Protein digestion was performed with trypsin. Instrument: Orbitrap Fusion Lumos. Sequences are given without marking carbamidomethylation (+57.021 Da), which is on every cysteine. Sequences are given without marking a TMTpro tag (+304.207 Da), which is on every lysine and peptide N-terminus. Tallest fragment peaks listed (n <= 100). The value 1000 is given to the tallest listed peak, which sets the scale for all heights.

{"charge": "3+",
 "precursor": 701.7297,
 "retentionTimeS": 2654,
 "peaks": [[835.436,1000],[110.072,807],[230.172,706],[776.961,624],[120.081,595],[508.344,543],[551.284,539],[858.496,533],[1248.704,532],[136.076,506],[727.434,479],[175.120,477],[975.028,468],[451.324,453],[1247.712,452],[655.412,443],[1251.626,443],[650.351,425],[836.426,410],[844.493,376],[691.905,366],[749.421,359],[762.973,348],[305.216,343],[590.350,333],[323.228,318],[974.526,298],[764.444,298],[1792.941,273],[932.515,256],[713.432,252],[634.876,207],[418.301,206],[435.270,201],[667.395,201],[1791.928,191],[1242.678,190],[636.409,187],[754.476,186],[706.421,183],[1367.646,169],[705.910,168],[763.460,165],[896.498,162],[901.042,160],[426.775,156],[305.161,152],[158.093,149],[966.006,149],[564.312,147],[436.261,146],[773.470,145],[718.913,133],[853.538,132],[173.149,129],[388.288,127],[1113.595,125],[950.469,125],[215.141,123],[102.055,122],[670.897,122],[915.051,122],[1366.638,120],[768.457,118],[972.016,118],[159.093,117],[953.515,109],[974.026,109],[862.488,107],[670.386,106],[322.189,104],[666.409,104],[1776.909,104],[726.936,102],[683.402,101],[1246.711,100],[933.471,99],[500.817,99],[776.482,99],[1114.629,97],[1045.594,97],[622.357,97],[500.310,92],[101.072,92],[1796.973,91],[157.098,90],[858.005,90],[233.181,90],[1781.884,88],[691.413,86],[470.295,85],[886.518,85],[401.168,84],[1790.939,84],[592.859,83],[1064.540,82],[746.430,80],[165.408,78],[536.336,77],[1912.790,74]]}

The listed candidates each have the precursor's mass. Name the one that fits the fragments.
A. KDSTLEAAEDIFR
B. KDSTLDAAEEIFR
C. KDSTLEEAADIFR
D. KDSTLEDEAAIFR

B
Looking at matched b and y ions, we get 8 for A, 13 for B, 8 for C and 8 for D.

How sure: 0.99
Ion assignments: imm E at 102.06 | imm F at 120.08 | y1-NH3 at 158.09 | y1 at 175.12 | y2-NH3 at 305.16 | cleaved tag at 305.22 | y2 at 322.19 | b2^2 at 426.78 | y3 at 435.27 | b3^2 at 470.30 | y4 at 564.31 | b6^2 at 634.88 | b7^2 at 670.39 | b8^2 at 705.91 | y7 at 835.44 | y8 at 950.47 | y11 at 1251.63 | y12 at 1366.64 | y12 13C at 1367.65